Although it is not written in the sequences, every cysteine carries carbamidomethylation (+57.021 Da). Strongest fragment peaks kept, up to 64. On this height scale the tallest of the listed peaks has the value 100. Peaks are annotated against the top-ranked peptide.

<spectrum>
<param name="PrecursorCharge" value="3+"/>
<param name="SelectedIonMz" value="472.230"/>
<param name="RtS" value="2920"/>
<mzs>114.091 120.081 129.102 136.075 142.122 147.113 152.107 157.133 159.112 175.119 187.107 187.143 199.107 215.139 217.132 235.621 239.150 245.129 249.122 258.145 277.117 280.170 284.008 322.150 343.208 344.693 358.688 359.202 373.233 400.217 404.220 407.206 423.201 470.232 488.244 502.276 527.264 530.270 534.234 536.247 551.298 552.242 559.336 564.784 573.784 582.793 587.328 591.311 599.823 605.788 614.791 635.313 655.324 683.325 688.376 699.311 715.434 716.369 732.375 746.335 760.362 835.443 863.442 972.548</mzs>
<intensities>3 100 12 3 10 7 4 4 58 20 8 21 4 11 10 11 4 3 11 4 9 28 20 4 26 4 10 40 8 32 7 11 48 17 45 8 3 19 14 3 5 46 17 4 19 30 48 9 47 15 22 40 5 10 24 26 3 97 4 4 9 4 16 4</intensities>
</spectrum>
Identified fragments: 175.119 y1 | 322.150 y2 | 423.201 y3 | 552.242 y4 | 699.311 y5 | 614.791 y9 2+ | 187.107 b2 | 343.208 b3 | 587.328 b5 | 716.369 b6 | 358.688 b6 2+ | 863.442 b7 | 359.202 y3-CH4SO | 488.244 y4-CH4SO | 534.234 y4-H2O | 635.313 y5-CH4SO | 582.793 y9-CH4SO 2+ | 605.788 y9-H2O 2+ | 655.324 y10-H2O 2+ | 159.112 a2 | 559.336 a5 | 688.376 a6 | 835.443 a7 | 217.132 internal PF-CO | 245.129 internal PF | 249.122 internal FE-CO | 277.117 internal FE | 530.270 internal RPFE | 120.081 imm F
Putative peptide: SVRPFEFETM[+15.9949]R
Confidence: 99%
Mods: oxidation on M10
Calculated mass: 1413.6711 Da
Backbone bonds with an ion: 8 of 10

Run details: Taxon: Homo sapiens. Peptides were generated by digestion with trypsin. Fragmentation was done with HCD.